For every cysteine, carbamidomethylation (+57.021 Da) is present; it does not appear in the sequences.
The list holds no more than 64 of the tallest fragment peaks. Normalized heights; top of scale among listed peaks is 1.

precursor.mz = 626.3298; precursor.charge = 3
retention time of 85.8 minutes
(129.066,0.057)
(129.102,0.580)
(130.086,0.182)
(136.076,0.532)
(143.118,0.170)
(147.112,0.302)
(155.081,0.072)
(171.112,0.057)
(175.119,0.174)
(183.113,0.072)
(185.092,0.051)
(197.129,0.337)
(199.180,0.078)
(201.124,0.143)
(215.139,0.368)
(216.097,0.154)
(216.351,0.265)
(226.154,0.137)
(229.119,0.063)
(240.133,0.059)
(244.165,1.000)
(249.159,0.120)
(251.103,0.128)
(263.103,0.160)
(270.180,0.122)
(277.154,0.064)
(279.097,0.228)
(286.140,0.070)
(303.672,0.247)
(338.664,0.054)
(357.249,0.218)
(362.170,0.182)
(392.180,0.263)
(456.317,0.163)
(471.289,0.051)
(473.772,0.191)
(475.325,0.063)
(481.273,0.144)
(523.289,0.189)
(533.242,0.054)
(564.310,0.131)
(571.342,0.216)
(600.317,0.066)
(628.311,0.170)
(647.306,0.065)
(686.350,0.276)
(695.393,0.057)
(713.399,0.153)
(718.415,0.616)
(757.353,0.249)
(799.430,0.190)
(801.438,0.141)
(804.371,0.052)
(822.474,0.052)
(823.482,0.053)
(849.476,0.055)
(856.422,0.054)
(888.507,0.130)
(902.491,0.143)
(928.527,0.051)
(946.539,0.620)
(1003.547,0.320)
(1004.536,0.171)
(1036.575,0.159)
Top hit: EIKQM[Oxidation]EVDGIFDVLPK (very high, 99%)
Molecular formula: C84H137N19O27S | Precursor mass error: +1.3 ppm | Backbone bonds with an ion: 8 of 15 | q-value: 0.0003 | Residues the ladder does not order: E1-V7, G9-I10
Fragment annotation:
y1-H2O 129.102
y1-NH3 130.086
y1 147.112
a2 215.139
y2-H2O 226.154
y2 244.165
int. DGI 286.140
y3 357.249
int. FDV 362.170
y4 456.317
b4-H2O 481.273
int. KQM[Oxidation]E 533.242
y5 571.342
b5-H2O 628.311
y6 718.415
b6-H2O 757.353
b7-H2O 856.422
y8 888.507
y9 1003.547

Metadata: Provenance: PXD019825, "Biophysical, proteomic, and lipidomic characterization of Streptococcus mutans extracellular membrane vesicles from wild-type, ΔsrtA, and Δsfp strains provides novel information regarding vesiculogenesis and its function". Taxon: Streptococcus mutans serotype C. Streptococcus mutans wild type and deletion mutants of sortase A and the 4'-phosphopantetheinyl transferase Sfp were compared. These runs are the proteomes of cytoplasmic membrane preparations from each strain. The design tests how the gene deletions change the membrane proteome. Sample details: material: cytoplasmic membrane; medium: Terleckyj defined medium; genotype: wild type. Protease used: trypsin. The peptides were measured on Q Exactive HF.